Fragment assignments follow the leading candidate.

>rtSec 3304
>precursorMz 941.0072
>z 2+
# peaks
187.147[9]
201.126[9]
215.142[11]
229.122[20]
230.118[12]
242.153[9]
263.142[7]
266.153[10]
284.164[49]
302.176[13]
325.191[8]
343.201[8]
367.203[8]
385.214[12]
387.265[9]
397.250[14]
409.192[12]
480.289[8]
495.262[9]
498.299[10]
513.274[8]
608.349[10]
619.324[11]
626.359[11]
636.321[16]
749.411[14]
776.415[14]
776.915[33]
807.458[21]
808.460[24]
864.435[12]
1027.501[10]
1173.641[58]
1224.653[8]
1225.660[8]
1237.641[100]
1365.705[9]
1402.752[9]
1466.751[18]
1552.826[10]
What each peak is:
int. TI-CO 187.147
b2 201.126
int. TI 215.142
int. DI 229.122
int. TQ 230.118
int. IGA 242.153
b3-H2O 284.164
b3 302.176
int. ITQ-H2O 325.191
int. ITQ 343.201
b4-H2O 397.250
y3 409.192
b5-H2O 498.299
y11++ 619.324
b6-H2O 626.359
y6 636.321
y7 749.411
y8 864.435
y9 1027.501
y11-CH4SO 1173.641
y11 1237.641
y12 1365.705
y13-CH4SO 1402.752
y13 1466.751
Likeliest peptide: LSTITQPLYDIGAVSM(ox)R - confident
Modifications: oxidation on M16 | Mass error: +15.1 ppm | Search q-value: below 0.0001 | Precursor neutral mass: 1880.000 Da

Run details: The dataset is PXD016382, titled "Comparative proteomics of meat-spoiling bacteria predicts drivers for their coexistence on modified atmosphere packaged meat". Conditions of this sample: material: bacterial cells; medium: meat simulation medium; time: exponential growth phase. Proteolysis: trypsin. Note that the data were acquired on Q Exactive HF-X with HCD fragmentation.